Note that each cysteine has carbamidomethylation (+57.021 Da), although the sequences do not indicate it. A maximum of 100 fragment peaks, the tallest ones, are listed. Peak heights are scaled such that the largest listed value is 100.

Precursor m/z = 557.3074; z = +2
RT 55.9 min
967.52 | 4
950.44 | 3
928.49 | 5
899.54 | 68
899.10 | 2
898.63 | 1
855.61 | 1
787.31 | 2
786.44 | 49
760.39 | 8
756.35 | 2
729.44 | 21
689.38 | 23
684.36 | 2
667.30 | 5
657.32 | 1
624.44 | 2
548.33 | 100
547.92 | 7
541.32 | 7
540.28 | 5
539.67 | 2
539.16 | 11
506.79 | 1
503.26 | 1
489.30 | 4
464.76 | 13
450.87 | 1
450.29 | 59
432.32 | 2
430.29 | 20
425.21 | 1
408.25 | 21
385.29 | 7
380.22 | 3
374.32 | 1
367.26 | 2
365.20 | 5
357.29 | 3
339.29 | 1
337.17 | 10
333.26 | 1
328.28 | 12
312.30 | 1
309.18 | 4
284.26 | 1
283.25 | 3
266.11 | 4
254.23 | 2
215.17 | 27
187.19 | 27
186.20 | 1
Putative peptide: TILGPEENIK (0.99)
PTMs: none | Molecular formula: C49H84N12O17 | Monoisotopic mass: 1112.6077 Da | Matched intensity: 68% | From protein: Mitochondrial-processing peptidase subunit beta (AB1Y20_022992, A0AB34JEX8) | Organism: Prymnesium parvum | Precursor neutral mass: 1112.600 Da | Order not fixed by the main ion series: T1-I2, P5-E7, N8-I9
Annotated peaks: y3+ +NIK (374.32), y6+ +PEE (729.44), y6++ (365.20), y7+ +G (786.44), y8+ +L (899.54), y8++ (450.29), b2+ +TI (215.17), b3+ +L (328.28), b4+ +G (385.29), b9+ (967.52), b4-H2O+ (367.26), b9-NH3+ (950.44), a2+ (187.19), parent-H2O++ (548.33), y7+ M+1 (787.31)

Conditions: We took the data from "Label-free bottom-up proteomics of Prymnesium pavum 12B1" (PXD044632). Taxonomy: Prymnesium parvum. The sample: strain: 12B1; material: lyophilized cell pellet; extract: tryptic peptides (urea/SDS lysate). Protease for the digest: trypsin. Spectra were recorded on Orbitrap Fusion using CID fragmentation. Expect fragment mass errors of up to 0.5 m/z.